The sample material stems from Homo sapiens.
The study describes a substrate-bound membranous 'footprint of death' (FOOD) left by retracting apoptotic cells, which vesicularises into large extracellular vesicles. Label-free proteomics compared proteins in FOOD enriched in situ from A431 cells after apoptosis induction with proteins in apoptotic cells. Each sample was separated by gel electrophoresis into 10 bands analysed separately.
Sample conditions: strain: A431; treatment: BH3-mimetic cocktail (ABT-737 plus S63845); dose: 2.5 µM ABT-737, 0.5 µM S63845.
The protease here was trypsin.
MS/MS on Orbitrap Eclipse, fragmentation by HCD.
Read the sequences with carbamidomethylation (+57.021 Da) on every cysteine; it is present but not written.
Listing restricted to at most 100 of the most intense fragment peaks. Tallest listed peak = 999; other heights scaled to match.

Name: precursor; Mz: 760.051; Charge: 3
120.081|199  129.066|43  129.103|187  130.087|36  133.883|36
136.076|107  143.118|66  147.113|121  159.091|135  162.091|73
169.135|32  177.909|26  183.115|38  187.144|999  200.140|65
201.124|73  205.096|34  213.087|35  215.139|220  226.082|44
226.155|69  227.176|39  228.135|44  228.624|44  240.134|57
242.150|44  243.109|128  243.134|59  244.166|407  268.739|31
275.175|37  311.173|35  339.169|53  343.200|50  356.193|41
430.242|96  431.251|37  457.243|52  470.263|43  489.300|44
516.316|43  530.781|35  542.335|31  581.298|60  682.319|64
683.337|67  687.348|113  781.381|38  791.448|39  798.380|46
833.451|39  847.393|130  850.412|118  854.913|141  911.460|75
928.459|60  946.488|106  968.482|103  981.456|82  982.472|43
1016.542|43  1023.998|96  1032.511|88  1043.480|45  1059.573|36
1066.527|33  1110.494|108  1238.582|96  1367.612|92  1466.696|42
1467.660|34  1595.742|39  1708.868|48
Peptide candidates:
1. TLQNILEVEKEMYGAEWPK, 99%
Mods: none; Formula: C103H160N24O32S; Theoretical neutral mass: 2277.1351 Da; Backbone bonds with an ion: 15 of 18; Measured neutral mass: 2277.131 Da; Residues whose order the peaks leave open: T1-L2, G14-E16
Peak labels: a2 (187.144); y2 (244.166); b2 (215.139); y1-H2O (129.103); y14 2+ (854.913); imm W (159.091); internal-QN (243.109); y1 (147.113); y7 (850.412); y6 (687.348); y9 (1110.494); imm Y (136.076); y16 2+ (968.482); y17-NH3 2+ (1023.998); y10 (1238.582); y3 (430.242); y11 (1367.612); y17 2+ (1032.511); y8 (981.456); y15 2+ (911.460); y2-H2O (226.155); internal-NI-CO (200.140); internal-LE (243.134); b4 (457.243); b3 (343.200); y13 2+ (798.380); internal-NI (228.135); internal-LQ (242.150); internal-NILE (470.263); internal-GA (129.066); y12 (1466.696); internal-LQN (356.193); internal-IL (227.176); y13 (1595.742); y1-NH3 (130.087); b18 2+ (1066.527)